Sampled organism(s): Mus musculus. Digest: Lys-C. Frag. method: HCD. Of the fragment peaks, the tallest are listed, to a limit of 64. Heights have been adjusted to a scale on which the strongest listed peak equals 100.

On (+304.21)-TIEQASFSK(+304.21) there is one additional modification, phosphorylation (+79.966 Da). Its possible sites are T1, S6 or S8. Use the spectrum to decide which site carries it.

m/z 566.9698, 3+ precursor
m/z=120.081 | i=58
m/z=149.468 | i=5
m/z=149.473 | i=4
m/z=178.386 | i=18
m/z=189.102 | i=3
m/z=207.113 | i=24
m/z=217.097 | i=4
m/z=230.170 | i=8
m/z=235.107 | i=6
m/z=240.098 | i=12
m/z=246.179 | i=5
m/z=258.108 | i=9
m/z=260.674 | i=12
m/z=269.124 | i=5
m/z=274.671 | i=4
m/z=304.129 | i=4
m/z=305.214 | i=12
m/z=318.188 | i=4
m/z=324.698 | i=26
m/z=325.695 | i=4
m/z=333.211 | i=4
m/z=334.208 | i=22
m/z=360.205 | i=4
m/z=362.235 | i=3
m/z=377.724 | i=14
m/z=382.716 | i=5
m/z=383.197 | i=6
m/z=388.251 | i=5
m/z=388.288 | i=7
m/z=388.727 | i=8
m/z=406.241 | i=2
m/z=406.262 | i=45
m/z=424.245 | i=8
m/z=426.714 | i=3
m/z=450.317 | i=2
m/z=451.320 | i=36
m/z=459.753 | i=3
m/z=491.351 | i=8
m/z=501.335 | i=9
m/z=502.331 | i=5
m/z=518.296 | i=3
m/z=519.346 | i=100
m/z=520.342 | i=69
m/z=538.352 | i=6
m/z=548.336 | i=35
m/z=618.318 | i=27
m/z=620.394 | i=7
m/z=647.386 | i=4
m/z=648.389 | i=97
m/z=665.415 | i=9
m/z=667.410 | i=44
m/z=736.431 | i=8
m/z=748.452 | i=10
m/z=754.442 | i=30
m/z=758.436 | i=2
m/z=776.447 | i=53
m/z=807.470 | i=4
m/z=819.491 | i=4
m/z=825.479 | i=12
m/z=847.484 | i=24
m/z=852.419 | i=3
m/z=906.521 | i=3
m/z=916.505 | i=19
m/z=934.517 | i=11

A modification at S8 accounts for y3++ at 383.197, y2 at 618.318 and b6 at 934.517, whereas one at S6 does not. The evidence from b2 at 519.346, b3 at 648.389 and b4 at 776.447 fits S8 and not T1. The site of modification is S8; the peptide is (+304.21)-TIEQASFS(+79.97)K(+304.21).

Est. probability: 0.99
Interpreted peaks: 120.081: immonium F; 207.113: internal-SF-CO; 217.097: internal-SF-H2O; 235.107: internal-SF; 240.098: internal-EQ-H2O; 258.108: internal-EQ; 260.674: y2-H3PO4++; 305.214: intact tag; 334.208: y3-H3PO4++; 377.724: y4-H3PO4++; 383.197: y3++; 406.262: b1; 426.714: y4++; 451.320: y1; 491.351: a2; 501.335: b2-H2O; 502.331: b2-H2O iso1; 519.346: b2; 520.342: y2-H3PO4; 618.318: y2; 620.394: a3; 648.389: b3; 667.410: y3-H3PO4; 748.452: a4; 754.442: y4-H3PO4; 758.436: b4-H2O; 776.447: b4; 819.491: a5; 825.479: y5-H3PO4; 847.484: b5; 852.419: y4; 906.521: a6; 916.505: b6-H2O; 934.517: b6